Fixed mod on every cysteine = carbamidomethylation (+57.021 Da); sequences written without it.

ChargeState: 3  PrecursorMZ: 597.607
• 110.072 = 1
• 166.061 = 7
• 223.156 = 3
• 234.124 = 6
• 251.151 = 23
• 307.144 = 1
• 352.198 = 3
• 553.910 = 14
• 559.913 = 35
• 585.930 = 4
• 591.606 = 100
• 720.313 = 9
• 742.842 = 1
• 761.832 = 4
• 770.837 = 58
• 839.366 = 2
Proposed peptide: IHTGERPYQCNQCK (prob. 0.90)
Modified residues: only the fixed ones
Chemical formula: C73H115N25O24S2
Explained intensity: 89%
Precursor neutral mass: 1789.799 Da
Stretches of unproven order: G4-Q12, C13-K14
Matched peaks: imm. H 110.072; a2 223.156; b2 251.151; y2 307.144; b3 352.198; y13³⁺ 559.913; prec-H2O³⁺ 591.606; y11²⁺ 720.313; b12²⁺ 742.842; y12-H2O²⁺ 761.832; y12²⁺ 770.837; y13²⁺ 839.366

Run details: Sample details: run type: standard. The fragments were produced by HCD. The peptides are synthetic standards.